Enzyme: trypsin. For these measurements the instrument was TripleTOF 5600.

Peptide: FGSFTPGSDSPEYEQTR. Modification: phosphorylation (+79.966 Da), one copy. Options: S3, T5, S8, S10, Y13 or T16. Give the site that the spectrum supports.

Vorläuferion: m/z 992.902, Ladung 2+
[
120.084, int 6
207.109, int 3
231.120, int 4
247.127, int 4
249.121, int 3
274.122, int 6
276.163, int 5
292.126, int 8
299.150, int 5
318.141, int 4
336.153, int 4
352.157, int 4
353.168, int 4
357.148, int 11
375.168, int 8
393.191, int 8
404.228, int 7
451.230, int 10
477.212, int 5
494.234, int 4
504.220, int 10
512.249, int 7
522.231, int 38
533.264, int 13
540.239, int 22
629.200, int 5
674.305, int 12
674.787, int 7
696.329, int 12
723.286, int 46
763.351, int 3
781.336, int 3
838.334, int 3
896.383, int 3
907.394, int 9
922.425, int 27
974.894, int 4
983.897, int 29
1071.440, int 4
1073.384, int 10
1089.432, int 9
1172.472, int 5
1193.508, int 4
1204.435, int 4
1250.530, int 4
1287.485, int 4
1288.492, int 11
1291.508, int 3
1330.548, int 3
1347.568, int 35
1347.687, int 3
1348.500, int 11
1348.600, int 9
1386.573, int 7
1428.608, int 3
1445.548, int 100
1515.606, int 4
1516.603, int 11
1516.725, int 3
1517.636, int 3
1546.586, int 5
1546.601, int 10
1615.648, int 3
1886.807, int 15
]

When tested against b9 at 896.383, y8 at 1089.432 and y9 at 1204.435, the placement at S10 holds and the placement at S8 does not. Judged by y5 at 696.329 and y7 at 922.425, the fit is to S10 and not to Y13. Fits S10, not T5: b5 at 540.239, y12++ at 723.286 and y12 at 1445.548. Site: S10. Peptide: FGSFTPGSDS(+79.97)PEYEQTR.

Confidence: confident
Peak labels: 1445.548 = y12 | 723.286 = y12++ | 522.231 = b5-H2O | 1347.568 = y12-H3PO4 | 983.897 = precursor-H2O++ | 922.425 = y7 | 540.239 = b5 | 533.264 = y4 | 696.329 = y5 | 674.305 = y12-H3PO4++ | 1348.500 = y11 | 1546.601 = y13 | 1089.432 = y8 | 292.126 = b3 | 512.249 = a5 | 404.228 = y3 | 274.122 = b3-H2O | 120.084 = imm. F | 276.163 = y2 | 1250.530 = y11-H3PO4 | 1193.508 = y10-H3PO4 | 1204.435 = y9 | 336.153 = int(SFT) | 896.383 = b9 | 1291.508 = y10 | 763.351 = b8-H2O | 781.336 = b8 | 249.121 = int(FT) | 838.334 = y14-H2O++